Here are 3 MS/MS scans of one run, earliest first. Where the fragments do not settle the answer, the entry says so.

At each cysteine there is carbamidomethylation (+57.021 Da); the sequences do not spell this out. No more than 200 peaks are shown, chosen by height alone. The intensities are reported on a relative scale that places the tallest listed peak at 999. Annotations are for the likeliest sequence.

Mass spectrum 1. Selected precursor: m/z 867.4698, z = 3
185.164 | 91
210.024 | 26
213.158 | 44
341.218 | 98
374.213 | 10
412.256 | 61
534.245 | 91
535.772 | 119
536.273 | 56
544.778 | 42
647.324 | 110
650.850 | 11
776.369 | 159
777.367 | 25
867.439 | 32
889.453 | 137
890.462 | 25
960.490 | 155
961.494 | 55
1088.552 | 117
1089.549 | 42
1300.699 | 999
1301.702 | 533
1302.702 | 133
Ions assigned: p²⁺ (1300.699), y15²⁺ (889.453), y9-H2O²⁺ (535.772), y9 (1088.552), y9-H2O²⁺ iso1 (536.273), y9²⁺ (544.778), y9 iso1 (1089.549)
Peptide call: LTLDLGLPGYAQ(+0.98)LREALMPRSER
Conf.: 20%
Other possibilities: LTLDLGLPGYAQLREALMPR(+0.98)SER (prob. 10%)
The site of the modification is ambiguous.

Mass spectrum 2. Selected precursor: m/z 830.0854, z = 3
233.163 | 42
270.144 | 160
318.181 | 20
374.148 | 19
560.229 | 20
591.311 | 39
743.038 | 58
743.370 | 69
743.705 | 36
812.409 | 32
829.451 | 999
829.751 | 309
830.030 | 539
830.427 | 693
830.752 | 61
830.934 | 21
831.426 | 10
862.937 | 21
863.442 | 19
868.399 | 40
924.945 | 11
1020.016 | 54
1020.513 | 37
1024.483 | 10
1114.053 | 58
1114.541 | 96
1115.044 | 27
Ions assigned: p³⁺ (829.751), y20³⁺ iso1 (743.370), y20³⁺ (743.038), y20²⁺ (1114.053), y18²⁺ (1020.016), a2 (233.163), y10²⁺ (591.311), y18²⁺ iso1 (1020.513), y20³⁺ iso2 (743.705), y14²⁺ (812.409), y15²⁺ (862.937), b3 (318.181), y15²⁺ iso1 (863.442)
Peptide call: FIGMGEKTEALEPFHPDRVASR picked at isotope +1
Conf.: 90%
Mods: none
Chemical formula: C110H171N31O33S
Intensity explained: 23%
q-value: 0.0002
Source protein: Signal recognition particle protein (ffh, Q88MV7)
Residues the ladder does not order: F1-I2, G5-K7, E9-E12, P13-R22

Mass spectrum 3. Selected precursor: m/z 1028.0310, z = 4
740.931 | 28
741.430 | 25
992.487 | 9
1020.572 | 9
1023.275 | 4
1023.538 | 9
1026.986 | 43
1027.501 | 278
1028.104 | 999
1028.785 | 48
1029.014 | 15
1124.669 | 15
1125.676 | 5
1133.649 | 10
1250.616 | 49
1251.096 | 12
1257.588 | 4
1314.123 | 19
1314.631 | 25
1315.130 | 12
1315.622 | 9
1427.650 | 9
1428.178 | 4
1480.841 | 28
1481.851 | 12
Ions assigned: y14²⁺ (740.931), y14 (1480.841), b24²⁺ iso1 (1314.631), y14²⁺ iso1 (741.430), b24²⁺ (1314.123), b24²⁺ iso2 (1315.130), y14 iso1 (1481.851), y11 (1133.649), y10 (1020.572), b24²⁺ iso3 (1315.622), b23²⁺ (1257.588), p-NH3⁴⁺ (1023.275)
Peptide call: ALDADVEHMSVERHDEVLAATSHLPHLLAFGLVDSLAK picked at isotope +2
Conf.: 45%
Other possibilities: ELGADVEHMSVERHDEVLAATSHLPHLLAFGLVDSLAK picked at isotope +2 (prob. 15%)
More than one peptide fits the precursor and some of the fragments.

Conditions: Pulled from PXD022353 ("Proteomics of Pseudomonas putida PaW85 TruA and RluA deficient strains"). The sample was prepared from Pseudomonas putida KT2440. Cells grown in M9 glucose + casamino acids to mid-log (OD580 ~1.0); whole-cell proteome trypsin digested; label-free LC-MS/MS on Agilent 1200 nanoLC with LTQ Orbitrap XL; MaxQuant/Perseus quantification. Experimental condition: strain: PaW85 (KT2440 isogenic); material: whole cells; genotype: rluA deletion; medium: M9 glucose + casamino acids; time: mid-log phase. Protein digestion was performed with trypsin. Measured on LTQ Orbitrap XL.